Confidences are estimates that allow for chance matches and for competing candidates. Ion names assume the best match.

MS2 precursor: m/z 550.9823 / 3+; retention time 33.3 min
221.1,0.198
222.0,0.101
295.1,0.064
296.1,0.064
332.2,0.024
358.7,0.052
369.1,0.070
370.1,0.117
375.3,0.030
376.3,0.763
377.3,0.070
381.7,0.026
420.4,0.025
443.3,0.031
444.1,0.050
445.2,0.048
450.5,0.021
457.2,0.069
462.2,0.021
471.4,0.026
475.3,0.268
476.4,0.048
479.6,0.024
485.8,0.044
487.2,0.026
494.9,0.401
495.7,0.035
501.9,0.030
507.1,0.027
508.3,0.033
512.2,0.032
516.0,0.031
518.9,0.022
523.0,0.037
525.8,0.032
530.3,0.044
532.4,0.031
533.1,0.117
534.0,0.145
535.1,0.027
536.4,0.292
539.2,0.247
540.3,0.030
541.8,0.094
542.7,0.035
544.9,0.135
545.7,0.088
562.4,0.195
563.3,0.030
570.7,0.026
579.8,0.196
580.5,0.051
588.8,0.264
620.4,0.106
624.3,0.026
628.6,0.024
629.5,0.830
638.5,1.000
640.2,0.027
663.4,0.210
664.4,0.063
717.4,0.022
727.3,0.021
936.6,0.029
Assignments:
- 376.3: y1
- 377.3: y1+i
- 381.7: y5^2
- 475.3: y2
- 476.4: y2+i
- 487.2: b2
- 494.9: b7^2
- 532.4: y8^2
- 536.4: b8-18^2
- 562.4: y3
- 563.3: y3+i
- 579.8: b9-18^2
- 588.8: b9^2
- 629.5: b10-18^2
- 638.5: b10^2
- 663.4: y4
- 664.4: y4+i
- 717.4: b4
Candidate: K[TMT6plex]ETEGDVTSVK[TMT6plex] - fair; else [TMT6plex]-KETEGDVTSVK[TMT6plex] - speculative
Positional isomers that this scan does not fully resolve.
Source protein: T-complex protein 1 subunit theta (CCT8, P50990) | Location: 225-235

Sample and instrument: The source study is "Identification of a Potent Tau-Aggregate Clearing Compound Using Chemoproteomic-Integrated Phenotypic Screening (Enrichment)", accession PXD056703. Source species: Homo sapiens. Experimental condition: strain: SH-SY5Y; material: cell lysate; extract: streptavidin enrichment of probe-labelled proteins. Proteolytic enzyme: trypsin. Spectra from Orbitrap Fusion Lumos, fragmentation method CID. Fragment tolerance: 0.5 m/z.